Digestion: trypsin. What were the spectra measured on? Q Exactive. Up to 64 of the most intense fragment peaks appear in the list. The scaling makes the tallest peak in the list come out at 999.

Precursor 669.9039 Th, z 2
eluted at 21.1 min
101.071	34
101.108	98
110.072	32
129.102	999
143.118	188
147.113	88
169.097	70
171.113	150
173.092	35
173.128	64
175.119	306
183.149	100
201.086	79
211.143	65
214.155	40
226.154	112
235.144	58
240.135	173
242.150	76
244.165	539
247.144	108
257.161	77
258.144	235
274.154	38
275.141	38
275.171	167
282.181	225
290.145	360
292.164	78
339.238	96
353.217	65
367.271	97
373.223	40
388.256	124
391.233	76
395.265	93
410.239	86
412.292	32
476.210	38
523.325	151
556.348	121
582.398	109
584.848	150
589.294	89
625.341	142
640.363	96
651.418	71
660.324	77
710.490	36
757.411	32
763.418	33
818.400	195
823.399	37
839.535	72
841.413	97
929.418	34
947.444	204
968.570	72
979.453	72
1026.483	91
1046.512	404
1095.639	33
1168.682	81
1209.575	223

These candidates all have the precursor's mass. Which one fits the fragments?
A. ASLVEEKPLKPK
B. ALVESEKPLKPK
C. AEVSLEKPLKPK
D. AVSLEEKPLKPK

Choice D (AVSLEEKPLKPK).

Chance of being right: 99%
Matched peaks: {"K immonium": 101.108, "y(1)-H2O": 129.102, "a(2)": 143.118, "y(1)": 147.113, "b(2)": 171.113, "y(2)-H2O": 226.154, "b(3)-H2O": 240.135, "y(2)": 244.165, "b(3)": 258.144, "internal-KPL": 339.238, "b(4)-H2O": 353.217, "y(5)": 582.398, "y(10) 2+": 584.848, "y(6)": 710.490, "b(7)": 757.411, "y(7)": 839.535, "y(8)": 968.570, "b(10)": 1095.639, "y(10)": 1168.682}
Another precursor seems to contribute: KYVETQLADDR, 2+, precursor 669.34. Ions: y(1) 175.119, y(2) 290.145, b(2) 292.164, b(3) 391.233, y(4) 476.210, y(5) 589.294, y(7) 818.400, y(8) 947.444, y(9) 1046.512, y(10) 1209.575